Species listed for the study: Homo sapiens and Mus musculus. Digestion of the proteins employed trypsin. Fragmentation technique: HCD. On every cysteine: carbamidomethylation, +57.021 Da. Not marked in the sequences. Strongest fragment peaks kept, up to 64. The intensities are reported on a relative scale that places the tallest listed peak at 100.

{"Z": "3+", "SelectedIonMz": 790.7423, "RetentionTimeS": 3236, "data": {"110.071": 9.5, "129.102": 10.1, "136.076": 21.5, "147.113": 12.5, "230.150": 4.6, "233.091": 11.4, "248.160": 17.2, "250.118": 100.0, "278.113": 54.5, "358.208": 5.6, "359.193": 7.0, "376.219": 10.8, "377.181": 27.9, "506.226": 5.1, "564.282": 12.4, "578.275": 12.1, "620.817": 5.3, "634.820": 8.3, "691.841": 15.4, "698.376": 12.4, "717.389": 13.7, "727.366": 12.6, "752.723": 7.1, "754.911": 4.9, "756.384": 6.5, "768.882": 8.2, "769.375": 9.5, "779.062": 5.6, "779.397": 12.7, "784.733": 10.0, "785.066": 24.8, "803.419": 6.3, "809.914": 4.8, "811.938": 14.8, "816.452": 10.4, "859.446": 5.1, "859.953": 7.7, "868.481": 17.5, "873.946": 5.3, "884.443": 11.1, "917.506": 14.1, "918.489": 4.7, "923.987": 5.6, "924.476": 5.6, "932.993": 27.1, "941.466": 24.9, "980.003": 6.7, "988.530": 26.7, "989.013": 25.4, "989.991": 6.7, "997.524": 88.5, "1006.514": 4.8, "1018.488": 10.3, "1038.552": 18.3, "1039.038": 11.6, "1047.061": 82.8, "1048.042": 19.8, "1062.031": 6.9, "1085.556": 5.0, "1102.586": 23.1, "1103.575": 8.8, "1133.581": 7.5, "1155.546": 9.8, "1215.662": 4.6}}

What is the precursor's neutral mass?
Taking the proton mass 1.00728 off the m/z and then multiplying by 3 gives 2369.205 Da.

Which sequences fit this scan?
NYVEELNRHLNATVNNLQTK (prob. 99%)

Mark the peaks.
147.11 y1 +K, 248.16 y2 +T, 376.22 y3 +Q, 717.39 y6 +NNL, 359.19 y6++, 816.45 y7 +V, 917.51 y8 +T, 988.53 y9 +A, 1102.59 y10 +N, 1215.66 y11 +L, 754.91 y13++ +RH, 811.94 y14++ +N, 868.48 y15++ +L, 932.99 y16++ +E, 997.52 y17++ +E, 1047.06 y18++ +V, 698.38 y18+++, 752.72 y19+++ +Y, 278.11 b2 +NY, 377.18 b3 +V, 506.23 b4 +E, 1018.49 b8, 1155.55 b9 +H, 578.28 b9++, 634.82 b10++ +L, 691.84 b11++ +N, 727.37 b12++ +A, 884.44 b15++ +TVN, 941.47 b16++ +N, 1062.03 b18++ +LQ, 129.10 y1-H2O, 230.15 y2-H2O, 358.21 y3-H2O, 1085.56 y10-NH3, 803.42 y14-NH3++, 859.95 y15-NH3++, 923.99 y16-H2O++, 924.48 y16-NH3++, 1038.55 y18-NH3++, 768.88 b13-H2O++, 769.38 b13-NH3++, 989.01 b17-H2O++, 250.12 a2, 784.73 precursor-H2O+++, 785.07 precursor-NH3+++, 110.07 imm. H, 136.08 imm. Y